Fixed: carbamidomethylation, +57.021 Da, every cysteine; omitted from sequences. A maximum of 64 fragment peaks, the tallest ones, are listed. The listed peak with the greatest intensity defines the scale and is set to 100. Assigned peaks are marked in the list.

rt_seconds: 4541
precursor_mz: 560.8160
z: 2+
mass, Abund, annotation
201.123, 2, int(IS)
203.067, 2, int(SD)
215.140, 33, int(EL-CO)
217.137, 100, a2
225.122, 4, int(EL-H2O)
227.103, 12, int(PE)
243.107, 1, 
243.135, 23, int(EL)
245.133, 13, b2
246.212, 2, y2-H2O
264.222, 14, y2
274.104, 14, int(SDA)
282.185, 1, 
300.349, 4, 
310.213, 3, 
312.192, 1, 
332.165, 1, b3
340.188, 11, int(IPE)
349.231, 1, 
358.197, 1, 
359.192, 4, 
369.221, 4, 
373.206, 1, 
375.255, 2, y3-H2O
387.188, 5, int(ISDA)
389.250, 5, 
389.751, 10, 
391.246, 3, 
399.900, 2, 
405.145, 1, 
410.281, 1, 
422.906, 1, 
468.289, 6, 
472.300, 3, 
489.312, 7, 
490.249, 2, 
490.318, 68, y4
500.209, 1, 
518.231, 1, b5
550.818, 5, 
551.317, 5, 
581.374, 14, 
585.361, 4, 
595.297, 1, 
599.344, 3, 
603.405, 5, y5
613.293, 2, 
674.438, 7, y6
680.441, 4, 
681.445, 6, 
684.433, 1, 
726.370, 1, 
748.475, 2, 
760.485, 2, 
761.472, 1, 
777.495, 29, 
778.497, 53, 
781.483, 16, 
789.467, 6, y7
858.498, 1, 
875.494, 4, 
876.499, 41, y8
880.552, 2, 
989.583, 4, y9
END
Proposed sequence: MISDAIPELK(+4)
ID confidence: 99%
Could also be: none
Molecular formula: C49H81[2H]4N11O16S | Theoretical neutral mass: 1119.6148 Da | Precursor mass error: +2.4 ppm | Explained intensity: 62% | Backbone bonds with an ion: 7 of 9 | Source protein: Malate dehydrogenase, mitochondrial (MDH2, P40926) | Protein positions: 315-324 | Order not shown by the fragments: P7-E8, L9-K10

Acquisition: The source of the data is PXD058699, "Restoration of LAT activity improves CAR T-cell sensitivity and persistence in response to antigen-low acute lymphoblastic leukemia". Sample organism: Homo sapiens. Conditions of this sample: strain: Jurkat (CD22BBz CAR clone) co-incubated with NALM6; material: cells; time: 15 min co-incubation; extract: phosphopeptides (TiO2 and Fe-NTA enrichment); fraction: high pH fraction 11. Proteins were subjected to digestion with trypsin. Spectra from Q Exactive HF-X, fragmentation method HCD.